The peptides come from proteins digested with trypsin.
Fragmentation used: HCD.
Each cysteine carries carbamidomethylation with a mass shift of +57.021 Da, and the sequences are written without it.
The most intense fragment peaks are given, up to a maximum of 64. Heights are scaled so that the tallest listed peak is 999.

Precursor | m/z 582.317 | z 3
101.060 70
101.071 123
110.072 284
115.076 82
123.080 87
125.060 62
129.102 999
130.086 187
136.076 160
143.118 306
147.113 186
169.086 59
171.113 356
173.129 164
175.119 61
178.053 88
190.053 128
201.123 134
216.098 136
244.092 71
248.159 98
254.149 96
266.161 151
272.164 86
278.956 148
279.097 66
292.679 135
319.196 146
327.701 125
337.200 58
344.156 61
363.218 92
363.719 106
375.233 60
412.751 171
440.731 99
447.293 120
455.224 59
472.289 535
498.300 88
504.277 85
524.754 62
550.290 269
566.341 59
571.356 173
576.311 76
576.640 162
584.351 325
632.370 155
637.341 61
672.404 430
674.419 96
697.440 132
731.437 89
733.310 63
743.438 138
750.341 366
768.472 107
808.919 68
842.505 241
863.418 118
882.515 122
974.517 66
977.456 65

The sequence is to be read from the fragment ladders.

The precursor sits at m/z 582.317 with charge 3+, so the neutral mass is 1743.929 Da.

Reading the y ions from the C-terminus, with water plus a proton (19.018) as the start:
y1 147.113: +128.095 = K
y2 248.159: +101.046 = T
y3 319.196: +71.037 = A
y4 447.293: +128.097 = K
y5 584.351: +137.058 = H
y6 697.440: +113.089 = L/I
y7 768.472: +71.032 = A
y8 882.515: +114.043 = N
Gap between the last y ion and the whole peptide (MH+): 862.42 = an unassigned stretch

b fragments, read from the N-terminus, starting with one proton (1.007):
b? 750.341: +749.334 = an unassigned stretch
b? 863.418: +113.077 = L/I
b? 977.456: +114.038 = N

From these steps alone: <749.334>LNALHKATK. L = Leu or Ile.

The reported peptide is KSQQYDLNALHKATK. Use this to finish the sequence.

Gap 749.334 -> KSQQYD (749.334)
Total: 1743.927 Da calculated, 1743.929 Da from the precursor.

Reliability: 0.99
Peaks accounted for:
- 147.113: y1 +K
- 248.159: y2 +T
- 319.196: y3 +A
- 447.293: y4 +K
- 584.351: y5 +H
- 292.679: y5++
- 697.440: y6 +L
- 768.472: y7 +A
- 882.515: y8 +N
- 498.300: y9++ +L
- 637.341: y11++ +YD
- 808.919: y14++ +SQQ
- 750.341: b6
- 863.418: b7 +L
- 977.456: b8 +N
- 524.754: b9++ +A
- 129.102: y1-H2O
- 130.086: y1-NH3
- 566.341: y5-H2O
- 455.224: b4-NH3
- 733.310: b6-NH3
- 576.311: precursor-H2O+++
- 576.640: precursor-NH3+++
- 337.200: internal-HKA
- 344.156: internal-SQQ
- 101.071: immonium Q
- 110.072: immonium H
- 136.076: immonium Y